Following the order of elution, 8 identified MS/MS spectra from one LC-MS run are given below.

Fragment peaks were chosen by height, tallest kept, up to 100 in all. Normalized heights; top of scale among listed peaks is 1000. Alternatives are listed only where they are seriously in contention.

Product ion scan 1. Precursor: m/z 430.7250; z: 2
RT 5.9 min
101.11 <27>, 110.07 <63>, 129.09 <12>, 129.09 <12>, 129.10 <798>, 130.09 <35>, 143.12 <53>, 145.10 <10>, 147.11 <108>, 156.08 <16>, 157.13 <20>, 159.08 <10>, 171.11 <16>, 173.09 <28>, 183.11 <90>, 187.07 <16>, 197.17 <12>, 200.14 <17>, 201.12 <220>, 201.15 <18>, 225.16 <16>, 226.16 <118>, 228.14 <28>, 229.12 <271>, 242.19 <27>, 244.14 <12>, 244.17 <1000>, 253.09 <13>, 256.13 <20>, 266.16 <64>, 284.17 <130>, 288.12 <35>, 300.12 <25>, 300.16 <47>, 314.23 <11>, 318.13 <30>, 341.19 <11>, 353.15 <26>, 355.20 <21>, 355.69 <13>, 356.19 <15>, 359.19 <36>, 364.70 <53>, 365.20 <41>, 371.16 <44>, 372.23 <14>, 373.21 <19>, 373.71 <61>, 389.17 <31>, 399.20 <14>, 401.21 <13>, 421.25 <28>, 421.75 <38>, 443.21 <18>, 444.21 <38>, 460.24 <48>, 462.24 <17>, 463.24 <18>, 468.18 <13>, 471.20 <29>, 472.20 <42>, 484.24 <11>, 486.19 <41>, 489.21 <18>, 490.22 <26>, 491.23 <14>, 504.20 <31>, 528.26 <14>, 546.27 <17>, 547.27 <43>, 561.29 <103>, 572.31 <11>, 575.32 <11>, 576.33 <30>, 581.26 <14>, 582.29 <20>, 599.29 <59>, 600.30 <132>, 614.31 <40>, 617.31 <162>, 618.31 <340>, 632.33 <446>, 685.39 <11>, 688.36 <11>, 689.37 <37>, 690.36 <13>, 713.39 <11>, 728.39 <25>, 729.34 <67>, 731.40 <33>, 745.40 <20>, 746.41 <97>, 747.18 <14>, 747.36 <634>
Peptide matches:
1. IDATTDPK - 99%
Protein match: Electron transfer flavoprotein small subunit (DEACI_2541, A0A8S0WZA0)
Fragment annotation:
- imm K, 101.11
- y1-H2O, 129.10
- y1-NH3, 130.09
- int(AT-CO), 145.10
- y1, 147.11
- int(DA-CO), 159.08
- int(AT), 173.09
- int(DA), 187.07
- a2, 201.12
- y2-H2O, 226.16
- b2, 229.12
- y2, 244.17
- int(DAT), 288.12
- int(TTD-H2O), 300.12
- b3, 300.16
- int(TTD), 318.13
- y3, 359.19
- a4, 373.21
- int(DATT), 389.17
- b4, 401.21
- y4, 460.24
- b5-H2O, 484.24
- y5, 561.29
- y6-H2O, 614.31
- y6, 632.33
- y7-H2O, 729.34
- y7, 747.36
Likely co-fragmented peptide: LKAFDHK (2+), giving b2 242.19, y2 284.17, y3 399.20, y4 546.27, b5 575.32, y5 617.31, y6 745.40

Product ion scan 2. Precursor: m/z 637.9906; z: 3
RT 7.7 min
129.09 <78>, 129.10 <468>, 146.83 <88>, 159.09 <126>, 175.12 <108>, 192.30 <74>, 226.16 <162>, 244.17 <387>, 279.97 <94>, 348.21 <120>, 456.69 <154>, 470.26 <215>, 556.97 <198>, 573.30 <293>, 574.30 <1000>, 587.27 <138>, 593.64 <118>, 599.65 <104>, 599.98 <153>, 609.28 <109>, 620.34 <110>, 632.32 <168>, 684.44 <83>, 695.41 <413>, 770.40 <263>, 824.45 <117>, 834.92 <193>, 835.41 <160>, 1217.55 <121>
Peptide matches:
1. DEKGKDQTWEPKPEPK - 90%
Protein match: CRISPR-associated protein Csh2 (DEACI_0126, A0A8S0XCT7)
Fragment annotation:
- y1-H2O, 129.10
- imm W, 159.09
- y2-H2O, 226.16
- y2, 244.17
- y6^2, 348.21
- y4, 470.26
- y15^3, 599.65
- y15^3 M+1, 599.98
- b10^2, 609.28
- parent-NH3^3, 632.32
- y6, 695.41
- y13^2, 770.40
- y7, 824.45
- b10, 1217.55

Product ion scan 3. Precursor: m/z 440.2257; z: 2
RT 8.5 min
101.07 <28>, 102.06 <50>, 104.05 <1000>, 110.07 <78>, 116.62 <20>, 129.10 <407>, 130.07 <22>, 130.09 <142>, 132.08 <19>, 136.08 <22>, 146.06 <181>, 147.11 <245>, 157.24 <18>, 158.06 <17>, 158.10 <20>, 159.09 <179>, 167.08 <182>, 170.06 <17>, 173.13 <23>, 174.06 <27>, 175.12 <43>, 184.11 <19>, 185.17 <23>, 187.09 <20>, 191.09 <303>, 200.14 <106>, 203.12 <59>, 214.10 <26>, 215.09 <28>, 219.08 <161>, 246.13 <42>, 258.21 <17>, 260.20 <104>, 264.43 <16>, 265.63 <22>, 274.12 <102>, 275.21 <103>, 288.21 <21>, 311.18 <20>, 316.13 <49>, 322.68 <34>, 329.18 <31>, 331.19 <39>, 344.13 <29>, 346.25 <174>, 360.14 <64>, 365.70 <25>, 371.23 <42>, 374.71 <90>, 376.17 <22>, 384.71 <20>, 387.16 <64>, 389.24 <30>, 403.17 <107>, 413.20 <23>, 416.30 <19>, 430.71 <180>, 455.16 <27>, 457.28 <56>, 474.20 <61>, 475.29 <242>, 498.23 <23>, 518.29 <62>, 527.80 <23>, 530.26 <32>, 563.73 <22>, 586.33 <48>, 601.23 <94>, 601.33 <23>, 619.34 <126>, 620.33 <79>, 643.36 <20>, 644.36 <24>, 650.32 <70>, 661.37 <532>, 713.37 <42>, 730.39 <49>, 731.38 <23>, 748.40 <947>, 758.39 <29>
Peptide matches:
1. MSWEAKK - 99%
Protein match: Nuclease SbcCD subunit C (DEACI_0396, A0A8S0VVR2)
Fragment annotation:
- imm E, 102.06
- imm M, 104.05
- y1-H2O, 129.10
- y1-NH3, 130.09
- y1, 147.11
- imm W, 159.09
- a2, 191.09
- int(AK), 200.14
- b2, 219.08
- int(SW-CO), 246.13
- int(SW), 274.12
- y2, 275.21
- int(WE), 316.13
- y5-NH3^2, 322.68
- int(EAK), 329.18
- y5^2, 331.19
- y3, 346.25
- y6-H2O^2, 365.70
- y6^2, 374.71
- int(SWE), 403.17
- y4-H2O, 457.28
- int(SWEA), 474.20
- y4, 475.29
- y5-H2O, 643.36
- y5, 661.37
- y6-H2O, 730.39
- y6-NH3, 731.38
- y6, 748.40

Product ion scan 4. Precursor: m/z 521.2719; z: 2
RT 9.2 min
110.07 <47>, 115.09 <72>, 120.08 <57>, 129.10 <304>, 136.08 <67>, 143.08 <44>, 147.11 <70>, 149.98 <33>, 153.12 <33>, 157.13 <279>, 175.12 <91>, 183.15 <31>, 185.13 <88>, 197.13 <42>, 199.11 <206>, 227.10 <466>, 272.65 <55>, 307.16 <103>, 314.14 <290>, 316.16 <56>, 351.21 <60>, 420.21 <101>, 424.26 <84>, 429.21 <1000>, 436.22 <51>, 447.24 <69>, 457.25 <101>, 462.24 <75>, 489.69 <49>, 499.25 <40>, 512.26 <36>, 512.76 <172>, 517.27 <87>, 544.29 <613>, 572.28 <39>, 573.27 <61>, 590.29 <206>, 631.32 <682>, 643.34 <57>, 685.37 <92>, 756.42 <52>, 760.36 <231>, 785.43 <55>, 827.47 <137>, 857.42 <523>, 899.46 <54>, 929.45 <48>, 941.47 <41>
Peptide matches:
1. ALPESPGASGR - 99%
Protein match: tRNA (guanine-N(1)-)-methyltransferase (trmD, A0A8S0X0Q5)
Fragment annotation:
- a2, 157.13
- y1, 175.12
- b2, 185.13
- int(PE-CO), 199.11
- int(PE), 227.10
- y6^2, 272.65
- y7-H2O^2, 307.16
- int(PES), 314.14
- y7^2, 316.16
- y9-H2O^2, 420.21
- y9^2, 429.21
- y5, 447.24
- parent-H2O^2, 512.26
- parent-NH3^2, 512.76
- y6, 544.29
- y7, 631.32
- y8, 760.36
- y9, 857.42

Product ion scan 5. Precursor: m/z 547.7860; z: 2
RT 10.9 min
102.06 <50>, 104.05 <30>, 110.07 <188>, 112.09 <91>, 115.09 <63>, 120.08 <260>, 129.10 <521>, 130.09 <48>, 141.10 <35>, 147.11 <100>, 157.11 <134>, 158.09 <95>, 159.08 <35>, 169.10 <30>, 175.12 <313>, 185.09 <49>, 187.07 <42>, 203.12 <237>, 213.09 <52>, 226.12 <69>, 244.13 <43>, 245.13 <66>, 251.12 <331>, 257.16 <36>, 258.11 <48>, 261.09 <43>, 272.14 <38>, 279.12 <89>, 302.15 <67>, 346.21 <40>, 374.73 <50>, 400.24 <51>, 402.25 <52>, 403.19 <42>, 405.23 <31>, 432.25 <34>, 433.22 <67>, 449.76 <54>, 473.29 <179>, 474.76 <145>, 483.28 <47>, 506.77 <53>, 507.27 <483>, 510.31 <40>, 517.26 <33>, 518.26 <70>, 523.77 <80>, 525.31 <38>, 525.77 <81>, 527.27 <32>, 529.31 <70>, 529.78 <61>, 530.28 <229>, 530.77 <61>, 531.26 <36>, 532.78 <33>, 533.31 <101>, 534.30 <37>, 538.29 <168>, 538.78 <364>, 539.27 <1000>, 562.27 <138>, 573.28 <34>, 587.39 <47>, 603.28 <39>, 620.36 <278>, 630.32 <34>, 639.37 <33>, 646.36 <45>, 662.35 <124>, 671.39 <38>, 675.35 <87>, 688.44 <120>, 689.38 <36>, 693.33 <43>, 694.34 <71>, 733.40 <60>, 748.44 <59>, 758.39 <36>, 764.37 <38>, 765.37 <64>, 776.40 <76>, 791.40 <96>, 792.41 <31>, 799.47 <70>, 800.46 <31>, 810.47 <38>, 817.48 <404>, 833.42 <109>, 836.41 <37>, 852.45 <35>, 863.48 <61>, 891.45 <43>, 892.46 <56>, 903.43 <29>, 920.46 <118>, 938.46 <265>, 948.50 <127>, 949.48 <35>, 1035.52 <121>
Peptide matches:
1. RFEELTGSR - 99%
Protein match: AMP-dependent synthetase/ligase (DEACI_1854, A0A8S0WXY8)
Fragment annotation:
- imm E, 102.06
- imm R-NH3, 112.09
- imm F, 120.08
- y1-H2O, 157.11
- y1-NH3, 158.09
- y1, 175.12
- y2-NH3, 245.13
- y3-NH3, 302.15
- y4-NH3, 403.19
- a3, 405.23
- b3, 433.22
- y5, 533.31
- parent-H2O^2, 538.78
- parent-NH3^2, 539.27
- b4, 562.27
- y6, 662.35
- b5, 675.35
- b6-H2O, 758.39
- b6, 776.40
- y7, 791.40
- b7, 833.42
- a8, 892.46
- b8-NH3, 903.43
- b8, 920.46
- y8, 938.46
Likely co-fragmented peptide: FMETLKAQK (2+), giving y1 147.11, b2 279.12, y3 346.21, y5 587.39, y6 688.44, y7 817.48

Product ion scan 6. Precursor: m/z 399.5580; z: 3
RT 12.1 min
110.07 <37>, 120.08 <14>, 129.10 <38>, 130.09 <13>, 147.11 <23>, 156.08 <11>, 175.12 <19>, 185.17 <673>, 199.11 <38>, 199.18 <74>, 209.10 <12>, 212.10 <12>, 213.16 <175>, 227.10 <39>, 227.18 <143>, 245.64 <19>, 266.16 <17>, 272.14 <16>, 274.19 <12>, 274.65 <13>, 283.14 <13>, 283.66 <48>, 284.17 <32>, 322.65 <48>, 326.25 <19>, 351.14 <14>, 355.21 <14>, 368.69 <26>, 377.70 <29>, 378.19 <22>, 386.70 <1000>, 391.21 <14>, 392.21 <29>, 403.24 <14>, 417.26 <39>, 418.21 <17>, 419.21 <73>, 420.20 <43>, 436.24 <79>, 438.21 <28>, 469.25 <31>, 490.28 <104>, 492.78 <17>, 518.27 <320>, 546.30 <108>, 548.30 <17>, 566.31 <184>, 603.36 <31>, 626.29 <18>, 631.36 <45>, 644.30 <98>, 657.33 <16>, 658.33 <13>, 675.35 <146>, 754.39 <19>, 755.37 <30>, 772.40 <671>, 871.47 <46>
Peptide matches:
1. DRFVIPNAHK - 99%
Protein match: Nitrate reductase (DEACI_1356, A0A8S0VWC2)
Fragment annotation:
- imm H, 110.07
- imm F, 120.08
- y1-H2O, 129.10
- y1-NH3, 130.09
- y1, 147.11
- y2-H2O, 266.16
- b2, 272.14
- y5^2, 283.66
- y2, 284.17
- y3, 355.21
- a3, 391.21
- b3, 419.21
- y4, 469.25
- a4, 490.28
- b4, 518.27
- y5, 566.31
- a5, 603.36
- b5, 631.36
Likely co-fragmented peptide: VILVPEENRK (3+), giving b2 213.16, b3 326.25, y3 417.26, y4 546.30, y5 675.35, y6 772.40, y7 871.47

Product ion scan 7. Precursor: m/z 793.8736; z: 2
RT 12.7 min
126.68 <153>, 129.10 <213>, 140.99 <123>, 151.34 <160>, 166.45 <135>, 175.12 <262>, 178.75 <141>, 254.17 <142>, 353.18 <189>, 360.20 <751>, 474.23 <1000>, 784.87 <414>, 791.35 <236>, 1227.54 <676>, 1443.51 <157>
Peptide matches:
1. [Gln->pyro-Glu]-QQLATDRGMQDANR - 90%
Protein match: Hydantoin utilization protein B (DEACI_1482, A0A8S0W7J1)
Fragment annotation:
- y1, 175.12
- b3, 353.18
- y3, 360.20
- y8^2, 474.23
- parent-H2O^2, 784.87
- y7, 791.35
- b11, 1227.54

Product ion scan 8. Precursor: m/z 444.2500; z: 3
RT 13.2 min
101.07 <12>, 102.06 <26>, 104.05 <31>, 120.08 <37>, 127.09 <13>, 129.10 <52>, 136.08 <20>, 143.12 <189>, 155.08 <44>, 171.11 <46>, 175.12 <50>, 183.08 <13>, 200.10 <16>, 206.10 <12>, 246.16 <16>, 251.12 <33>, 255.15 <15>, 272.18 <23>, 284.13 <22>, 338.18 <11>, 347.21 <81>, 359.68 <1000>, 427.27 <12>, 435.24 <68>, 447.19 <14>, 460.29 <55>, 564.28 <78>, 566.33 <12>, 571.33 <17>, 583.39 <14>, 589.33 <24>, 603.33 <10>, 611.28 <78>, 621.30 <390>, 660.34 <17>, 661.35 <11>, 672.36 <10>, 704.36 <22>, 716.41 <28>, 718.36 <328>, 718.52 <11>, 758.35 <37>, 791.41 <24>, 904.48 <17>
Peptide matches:
1. AQKVLSDELTAR - 90%
Protein match: ATP synthase subunit alpha (atpA, A0A8S0W1Q7)
Fragment annotation:
- imm Q, 101.07
- imm E, 102.06
- y1, 175.12
- b2-NH3, 183.08
- b2, 200.10
- y2, 246.16
- y3, 347.21
- b4, 427.27
- y4, 460.29
- y10^2, 566.33
- y5-H2O, 571.33
- y5, 589.33
- y6, 704.36
- y8, 904.48
Likely co-fragmented peptide: GLPGEYPR (2+), giving b2 171.11, y2 272.18, y3 435.24, y4 564.28, y5 621.30, y6 718.36

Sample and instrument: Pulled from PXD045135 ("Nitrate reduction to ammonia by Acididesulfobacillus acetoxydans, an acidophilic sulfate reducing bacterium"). Taxon: Acididesulfobacillus acetoxydans. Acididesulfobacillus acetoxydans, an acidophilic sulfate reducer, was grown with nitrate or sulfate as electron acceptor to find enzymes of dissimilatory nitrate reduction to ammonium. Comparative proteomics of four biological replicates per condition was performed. The peptides come from proteins digested with trypsin. Spectra from Orbitrap Exploris 480, fragmentation method HCD.